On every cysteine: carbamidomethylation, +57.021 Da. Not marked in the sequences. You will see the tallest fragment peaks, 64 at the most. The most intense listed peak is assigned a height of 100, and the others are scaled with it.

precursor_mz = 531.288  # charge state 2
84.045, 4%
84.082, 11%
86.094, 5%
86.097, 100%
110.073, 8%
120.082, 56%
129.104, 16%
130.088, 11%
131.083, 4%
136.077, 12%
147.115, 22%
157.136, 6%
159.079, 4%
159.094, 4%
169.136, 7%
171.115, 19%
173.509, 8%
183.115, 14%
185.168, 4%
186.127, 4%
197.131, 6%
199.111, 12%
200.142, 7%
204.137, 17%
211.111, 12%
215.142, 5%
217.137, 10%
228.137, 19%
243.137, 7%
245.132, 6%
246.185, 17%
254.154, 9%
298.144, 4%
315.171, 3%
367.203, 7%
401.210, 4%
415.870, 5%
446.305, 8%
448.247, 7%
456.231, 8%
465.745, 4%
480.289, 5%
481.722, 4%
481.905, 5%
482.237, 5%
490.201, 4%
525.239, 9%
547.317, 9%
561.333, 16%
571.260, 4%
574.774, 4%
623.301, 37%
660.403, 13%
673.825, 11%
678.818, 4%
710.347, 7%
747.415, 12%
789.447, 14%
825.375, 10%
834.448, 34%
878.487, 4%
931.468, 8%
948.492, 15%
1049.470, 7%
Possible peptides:
  LNSWDTVVK [near certain]
PTMs: none; Calculated mass: 1060.5553 Da; Matched intensity: 45%; Cleavages seen: 7 of 8; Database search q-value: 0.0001; Neutral mass: 1060.561 Da; Residues whose order the peaks leave open: T6-V7
Matched peaks:
ion	m/z
K-NH3 immonium	84.082
L/I immonium	86.097
y1-H2O	129.104
y1-NH3	130.088
y1	147.115
W immonium	159.094
a2	200.142
b2-NH3	211.111
y4-NH3²⁺	215.142
b2	228.137
y2	246.185
b3-NH3	298.144
b3	315.171
y4	446.305
y8-H2O²⁺	465.745
internal SWDT	490.201
y5	561.333
y6	747.415
y7	834.448
y8-NH3	931.468
y8	948.492

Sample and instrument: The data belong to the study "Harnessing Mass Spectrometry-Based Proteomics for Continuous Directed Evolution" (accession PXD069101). Taxonomy: Saccharomyces cerevisiae. The sample: method: nano C18 LC, Orbitrap Fusion DDA, label-free. enzyme=trypsin. Fragmentation mode: HCD.